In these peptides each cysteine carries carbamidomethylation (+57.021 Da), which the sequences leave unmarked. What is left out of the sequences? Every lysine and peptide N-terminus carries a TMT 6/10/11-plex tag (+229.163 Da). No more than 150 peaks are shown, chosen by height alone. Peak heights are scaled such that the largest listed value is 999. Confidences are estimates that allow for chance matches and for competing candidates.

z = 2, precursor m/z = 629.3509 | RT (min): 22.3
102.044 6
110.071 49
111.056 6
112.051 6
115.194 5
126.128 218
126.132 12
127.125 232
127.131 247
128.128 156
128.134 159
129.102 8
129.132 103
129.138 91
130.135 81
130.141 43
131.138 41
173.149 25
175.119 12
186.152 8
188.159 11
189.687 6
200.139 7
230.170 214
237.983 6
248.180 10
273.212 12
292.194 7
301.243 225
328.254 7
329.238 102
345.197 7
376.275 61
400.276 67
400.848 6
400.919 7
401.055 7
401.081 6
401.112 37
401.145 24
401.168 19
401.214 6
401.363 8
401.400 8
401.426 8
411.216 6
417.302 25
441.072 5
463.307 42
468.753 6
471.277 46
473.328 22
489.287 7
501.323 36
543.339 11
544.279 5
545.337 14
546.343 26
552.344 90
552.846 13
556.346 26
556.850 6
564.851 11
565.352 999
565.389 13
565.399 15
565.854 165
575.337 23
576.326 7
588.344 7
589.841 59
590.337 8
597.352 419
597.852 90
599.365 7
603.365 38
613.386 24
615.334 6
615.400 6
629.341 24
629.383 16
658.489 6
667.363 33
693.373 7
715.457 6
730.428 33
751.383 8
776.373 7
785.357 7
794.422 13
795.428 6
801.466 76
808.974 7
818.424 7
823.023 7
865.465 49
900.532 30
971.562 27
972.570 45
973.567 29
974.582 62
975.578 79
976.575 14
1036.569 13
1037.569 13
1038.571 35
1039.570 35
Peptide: VATM(+15.99)M(+15.99)SK, probability 98%
Modified residues: oxidation on M4 and oxidation on M5 | Calculated monoisotopic mass: 1256.6874 Da | Precursor error: -0.1 ppm | Bonds covered: 5 of 6 | Source protein: F-box only protein 30 (Fbxo30, Q5XI67) | Residues: 139-145 | Order not fixed by the main ion series: none
Fragment ions: y1+ at 376.275, y2+ at 463.307, b1+ at 329.238, b2+ at 400.276, b3+ at 501.323, y3-CH4SO+ at 546.343, y5-CH4SO+ at 794.422, y6-CH4SO+ at 865.465, b6-CH4SO+ at 818.424, a1+ at 301.243, a3+ at 473.328, p-CH4SO++ at 597.352, whole tag at 230.170, reporter ion at 126.128, reporter ion at 126.132, reporter ion at 127.125, reporter ion at 127.131, reporter ion at 128.128, reporter ion at 128.134, reporter ion at 129.132, reporter ion at 129.138, reporter ion at 130.135, reporter ion at 130.141, reporter ion at 131.138, p-CH4SO++ isotope at 597.852, y5-CH4SO+ isotope at 795.428

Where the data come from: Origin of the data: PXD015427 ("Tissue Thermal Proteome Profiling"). Species sampled: Rattus norvegicus. Proteins were cut into peptides with trypsin. The instrument in this experiment was Q Exactive; ions were fragmented by HCD.